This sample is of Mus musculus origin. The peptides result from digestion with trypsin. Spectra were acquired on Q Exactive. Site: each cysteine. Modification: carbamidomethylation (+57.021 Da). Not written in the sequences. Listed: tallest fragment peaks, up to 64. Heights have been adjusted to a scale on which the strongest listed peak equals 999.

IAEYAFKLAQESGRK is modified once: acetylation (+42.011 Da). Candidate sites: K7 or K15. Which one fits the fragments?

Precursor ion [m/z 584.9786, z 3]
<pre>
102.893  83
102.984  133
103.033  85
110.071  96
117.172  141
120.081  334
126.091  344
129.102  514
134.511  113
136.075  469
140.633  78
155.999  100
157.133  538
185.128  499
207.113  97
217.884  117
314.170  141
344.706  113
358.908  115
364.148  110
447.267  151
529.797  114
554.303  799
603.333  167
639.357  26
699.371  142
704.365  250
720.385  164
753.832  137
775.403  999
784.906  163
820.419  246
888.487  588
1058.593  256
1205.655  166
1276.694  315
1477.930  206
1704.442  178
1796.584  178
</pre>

The modification lies on K7, hence IAEYAFK[Acetyl]LAQESGRK. The modification must be on K7, not on K15, to fit y(6) at 704.365, y(7) at 775.403 and y(8) at 888.487.

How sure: 99%
Peak identities: 120.08 [immonium F], 126.09 [immonium K(ac)-NH3], 129.10 [y(1)-H2O], 136.08 [immonium Y], 157.13 [a(2)], 185.13 [b(2)], 314.17 [b(3)], 364.15 [internal AEY], 447.27 [y(4)], 529.80 [y(9)++], 603.33 [y(10)++], 704.37 [y(6)], 720.39 [y(12)++], 775.40 [y(7)], 784.91 [y(13)++], 820.42 [y(14)++], 888.49 [y(8)], 1058.59 [y(9)], 1205.66 [y(10)], 1276.69 [y(11)]